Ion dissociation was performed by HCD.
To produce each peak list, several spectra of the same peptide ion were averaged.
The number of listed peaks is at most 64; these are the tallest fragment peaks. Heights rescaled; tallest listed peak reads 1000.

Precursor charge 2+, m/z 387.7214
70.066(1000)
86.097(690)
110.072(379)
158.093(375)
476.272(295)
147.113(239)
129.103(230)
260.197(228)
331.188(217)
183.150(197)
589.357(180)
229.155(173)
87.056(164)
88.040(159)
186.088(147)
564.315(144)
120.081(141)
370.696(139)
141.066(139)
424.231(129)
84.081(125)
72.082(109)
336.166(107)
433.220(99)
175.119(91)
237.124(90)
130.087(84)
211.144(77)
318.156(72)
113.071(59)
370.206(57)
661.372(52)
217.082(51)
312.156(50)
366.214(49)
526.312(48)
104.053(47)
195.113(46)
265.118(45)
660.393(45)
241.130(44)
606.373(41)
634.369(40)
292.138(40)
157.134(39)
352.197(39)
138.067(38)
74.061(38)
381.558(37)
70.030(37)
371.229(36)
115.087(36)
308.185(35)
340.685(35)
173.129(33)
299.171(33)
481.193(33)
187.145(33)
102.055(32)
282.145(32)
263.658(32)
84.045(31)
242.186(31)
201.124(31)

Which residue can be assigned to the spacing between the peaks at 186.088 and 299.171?
Gap 113.083: leucine or isoleucine (L/I), residue mass 113.084.

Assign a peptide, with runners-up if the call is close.
  NALSELK (confidence 99%)

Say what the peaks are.
imm. E-H2O 84.045, imm. K-NH3 84.081, imm. L/I 86.097, a1 87.056, imm. E 102.055, y1-H2O 129.103, y1-NH3 130.087, y1 147.113, a2 158.093, b2 186.088, y2-H2O 242.186, y2 260.197, b3-NH3 282.145, b3 299.171, y3-H2O 371.229, y4 476.272, y5 589.357, y6 660.393

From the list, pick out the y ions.
y1, y2, y4, y5 and y6.

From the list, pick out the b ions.
b2 and b3.

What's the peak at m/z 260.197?
The signal at m/z 260.197 corresponds to y2, namely the last 2 residues (LK), charge 1+.